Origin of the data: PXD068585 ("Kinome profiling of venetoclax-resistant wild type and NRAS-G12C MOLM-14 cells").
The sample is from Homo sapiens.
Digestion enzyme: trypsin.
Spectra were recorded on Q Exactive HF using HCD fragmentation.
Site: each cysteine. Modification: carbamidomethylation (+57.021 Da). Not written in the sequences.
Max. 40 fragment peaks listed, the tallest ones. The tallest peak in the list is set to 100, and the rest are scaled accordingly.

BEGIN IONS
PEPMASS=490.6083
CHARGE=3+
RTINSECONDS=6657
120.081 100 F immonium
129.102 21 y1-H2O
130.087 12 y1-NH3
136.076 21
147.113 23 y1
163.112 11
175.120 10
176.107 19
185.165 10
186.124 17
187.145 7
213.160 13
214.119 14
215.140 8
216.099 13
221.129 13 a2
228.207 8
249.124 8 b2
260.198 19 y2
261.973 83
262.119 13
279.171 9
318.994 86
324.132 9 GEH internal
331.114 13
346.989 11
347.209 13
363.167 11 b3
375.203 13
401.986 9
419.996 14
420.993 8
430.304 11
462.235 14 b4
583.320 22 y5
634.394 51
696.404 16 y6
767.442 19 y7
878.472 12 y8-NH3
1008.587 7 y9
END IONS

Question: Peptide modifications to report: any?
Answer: Negative.

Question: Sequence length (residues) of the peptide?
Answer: It contains 13 residues.

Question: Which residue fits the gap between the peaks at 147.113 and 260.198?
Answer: Measured gap 113.085 versus residue mass 113.084: a match to leucine or isoleucine (L/I).

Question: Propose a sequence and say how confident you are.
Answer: FTNVIQALGEHLK 99%

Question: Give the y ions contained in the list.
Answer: y1, y2, y5, y6, y7 and y9.

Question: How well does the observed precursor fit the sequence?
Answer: The error is -0.5 ppm, given a calculated m/z of 490.6085.

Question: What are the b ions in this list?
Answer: b2, b3 and b4.

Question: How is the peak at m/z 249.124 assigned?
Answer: The signal at m/z 249.124 is annotated b2: the first 2 residues (FT), charge 1+.